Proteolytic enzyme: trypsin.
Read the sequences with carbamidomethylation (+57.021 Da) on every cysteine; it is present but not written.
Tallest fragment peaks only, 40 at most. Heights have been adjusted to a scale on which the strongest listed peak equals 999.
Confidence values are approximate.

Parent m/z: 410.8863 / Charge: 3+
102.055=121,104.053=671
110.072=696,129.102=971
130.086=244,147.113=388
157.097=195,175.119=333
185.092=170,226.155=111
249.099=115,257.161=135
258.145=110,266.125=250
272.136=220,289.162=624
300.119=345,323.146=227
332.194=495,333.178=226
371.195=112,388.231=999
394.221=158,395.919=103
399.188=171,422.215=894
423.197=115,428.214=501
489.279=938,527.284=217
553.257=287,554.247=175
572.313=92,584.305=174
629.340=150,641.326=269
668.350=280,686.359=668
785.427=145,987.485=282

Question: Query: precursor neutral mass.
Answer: Mass (neutral) 1229.637 Da, computed as (m/z − 1.00728) × 3.

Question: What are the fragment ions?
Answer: 175.119: y1 +R; 289.162: y2 +N; 388.231: y3 +V; 489.279: y4 +T; 226.155: b2 +KP; 157.097: b3 2+ +S; 428.214: b4 +D; 527.284: b5 +V; 584.305: b6 +G; 641.326: b7 +G; 422.215: b9 2+ +TT; 272.136: y2-NH3; 572.313: y5-H2O; 629.340: y6-H2O; 686.359: y7-H2O; 785.427: y8-H2O; 987.485: y10-H2O; 185.092: int(PS); 300.119: int(PSD); 399.188: int(PSDV)

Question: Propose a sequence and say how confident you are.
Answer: {"KPSDVGGTTVNR": "99%"}

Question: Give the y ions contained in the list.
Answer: y1, y2, y3 and y4.

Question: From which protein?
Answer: Protein transport protein sec16 (A0A5K4FBX4), residues 37 to 48; it is shared, with other genes numbering 1.

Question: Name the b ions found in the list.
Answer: b2, b3, b4, b5, b6, b7 and b9.

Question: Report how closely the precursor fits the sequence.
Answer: From the calculated m/z, 410.8861, an error of +0.5 ppm follows.